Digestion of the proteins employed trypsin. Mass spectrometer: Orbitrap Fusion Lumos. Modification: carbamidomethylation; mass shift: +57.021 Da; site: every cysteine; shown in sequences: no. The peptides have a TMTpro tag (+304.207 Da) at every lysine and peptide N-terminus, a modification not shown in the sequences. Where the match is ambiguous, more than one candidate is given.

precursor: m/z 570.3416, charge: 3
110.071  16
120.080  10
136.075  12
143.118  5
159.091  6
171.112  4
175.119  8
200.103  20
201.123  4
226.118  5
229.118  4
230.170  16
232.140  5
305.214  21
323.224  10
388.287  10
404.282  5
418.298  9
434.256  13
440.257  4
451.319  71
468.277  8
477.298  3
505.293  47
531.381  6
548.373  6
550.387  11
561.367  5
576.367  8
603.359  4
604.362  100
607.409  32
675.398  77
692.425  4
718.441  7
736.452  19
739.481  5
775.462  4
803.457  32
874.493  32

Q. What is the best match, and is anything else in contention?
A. EAVAQAVEGVK - near certain, 99%

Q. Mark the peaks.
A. internal AV-CO at 143.118 | internal AV at 171.112 | internal AQ at 200.103 | internal VE-CO at 201.123 | internal VE at 229.118 | intact tag at 305.214 | b1 at 434.256 | y1 at 451.319 | a2 at 477.298 | b2 at 505.293 | y2 at 550.387 | a3 at 576.367 | b3 at 604.362 | y3 at 607.409 | b4 at 675.398 | y4-H2O at 718.441 | y4 at 736.452 | a5 at 775.462 | b5 at 803.457 | b6 at 874.493